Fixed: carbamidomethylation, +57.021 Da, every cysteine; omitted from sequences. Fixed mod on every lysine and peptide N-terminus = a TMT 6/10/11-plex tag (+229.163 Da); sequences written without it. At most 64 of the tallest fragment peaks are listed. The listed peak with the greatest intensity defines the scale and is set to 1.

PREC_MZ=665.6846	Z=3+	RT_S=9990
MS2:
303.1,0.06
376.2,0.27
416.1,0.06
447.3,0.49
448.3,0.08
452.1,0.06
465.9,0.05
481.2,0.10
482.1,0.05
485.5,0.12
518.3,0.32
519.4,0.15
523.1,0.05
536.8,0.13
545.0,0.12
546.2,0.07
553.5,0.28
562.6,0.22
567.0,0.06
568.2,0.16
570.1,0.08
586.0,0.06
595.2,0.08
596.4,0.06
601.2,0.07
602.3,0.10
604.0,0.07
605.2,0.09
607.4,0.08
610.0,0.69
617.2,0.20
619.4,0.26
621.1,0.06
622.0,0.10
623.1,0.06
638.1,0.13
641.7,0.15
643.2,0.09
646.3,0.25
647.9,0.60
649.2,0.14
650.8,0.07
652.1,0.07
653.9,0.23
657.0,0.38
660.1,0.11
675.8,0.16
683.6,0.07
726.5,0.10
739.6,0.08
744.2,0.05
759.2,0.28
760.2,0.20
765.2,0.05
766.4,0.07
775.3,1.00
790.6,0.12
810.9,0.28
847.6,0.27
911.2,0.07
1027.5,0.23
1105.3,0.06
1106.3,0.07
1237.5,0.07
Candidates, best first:
#1 S[Phospho]PTGLTLGSLVDEIQR (confidence 55%)
#2 SPT[Phospho]GLTLGSLVDEIQR (confidence 15%)
#3 SPTGLT[Phospho]LGSLVDEIQR (confidence 10%)
#4 SPTGLTLGS[Phospho]LVDEIQR (confidence 5%)
Localization is not certain.
Source protein: Peroxisomal bifunctional enzyme (Ehhadh, Q9DBM2)
Residues: 68-83
Organism: Mus musculus
Neutral mass: 1994.032 Da
Fragment ions for the leading candidate:
y(2) 303.1
y(3) 416.1
b(9)-H2O 2+ 553.5
b(9) 2+ 562.6
b(10)-H3PO4 2+ 570.1
b(3) 595.2
b(10)-H2O 2+ 610.0
b(4) 652.1
y(6) 759.2
b(13) 2+ 790.6
b(15) 2+ 911.2

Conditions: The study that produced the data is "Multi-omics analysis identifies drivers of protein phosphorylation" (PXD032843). This one is from Mus musculus. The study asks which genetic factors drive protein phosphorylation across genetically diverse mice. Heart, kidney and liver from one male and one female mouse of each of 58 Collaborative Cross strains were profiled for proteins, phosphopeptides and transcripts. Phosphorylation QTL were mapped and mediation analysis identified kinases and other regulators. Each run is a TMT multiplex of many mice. The sample: strain: Collaborative Cross strains (mixed in multiplex); material: liver; treatment: fasted 6 hours; extract: Fe-NTA phosphopeptide enrichment; multiplexed samples: male and female mice of 58 Collaborative Cross strains plus pooled reference. Proteins were proteolysed with trypsin. Fragmentation by CID. Fragments were measured at unit resolution, so match them within 0.5 m/z.